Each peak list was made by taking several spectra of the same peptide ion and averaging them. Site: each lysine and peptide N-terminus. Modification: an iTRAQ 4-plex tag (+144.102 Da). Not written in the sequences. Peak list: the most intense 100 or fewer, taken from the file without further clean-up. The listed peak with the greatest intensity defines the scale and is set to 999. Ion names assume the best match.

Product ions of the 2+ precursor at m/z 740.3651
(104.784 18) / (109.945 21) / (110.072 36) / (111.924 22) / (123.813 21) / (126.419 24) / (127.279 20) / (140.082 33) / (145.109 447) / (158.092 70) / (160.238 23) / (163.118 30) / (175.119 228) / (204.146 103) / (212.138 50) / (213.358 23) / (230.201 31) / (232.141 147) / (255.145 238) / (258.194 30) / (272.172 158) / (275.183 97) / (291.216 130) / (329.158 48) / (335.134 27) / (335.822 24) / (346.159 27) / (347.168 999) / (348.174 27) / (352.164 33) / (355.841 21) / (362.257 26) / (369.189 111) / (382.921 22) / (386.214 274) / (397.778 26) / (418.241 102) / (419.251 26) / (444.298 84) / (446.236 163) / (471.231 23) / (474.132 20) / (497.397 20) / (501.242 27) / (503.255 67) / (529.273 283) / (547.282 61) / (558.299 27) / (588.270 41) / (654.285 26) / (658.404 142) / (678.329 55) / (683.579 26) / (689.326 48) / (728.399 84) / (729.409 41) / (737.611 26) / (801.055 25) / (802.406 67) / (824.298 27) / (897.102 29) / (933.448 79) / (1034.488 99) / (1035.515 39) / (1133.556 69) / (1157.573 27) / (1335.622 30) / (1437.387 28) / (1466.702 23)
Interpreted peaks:
* 175.119 = y1
* 272.172 = y2
* 386.214 = y3
* 501.242 = y4
* 588.270 = y5
* 689.326 = y6
* 802.406 = y7
* 933.448 = y8
* 1034.488 = y9
* 1133.556 = y10
* 232.141 = b1
* 347.168 = b2
* 446.236 = b3
* 547.282 = b4
* 678.329 = b5
* 158.092 = y1-NH3
* 255.145 = y2-NH3
* 369.189 = y3-NH3
* 329.158 = b2-H2O
* 529.273 = b4-H2O
* 204.146 = a1
* 418.241 = a3
* 145.109 = whole tag
* 348.174 = b2 isotope
* 419.251 = a3 isotope
Peptide matches: {"SDVTMLTSDNPR": "very strong"}
From protein: UDP-N-acetylmuramoyl-L-alanyl-D-glutamate--2,6-diaminopimelate ligase MurE homolog, chloroplastic (MURE, F4I3P9)
Residues: 644-655
Stretches of unproven order: none

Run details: Sample source (organism): Arabidopsis thaliana. Method used for fragmentation: HCD.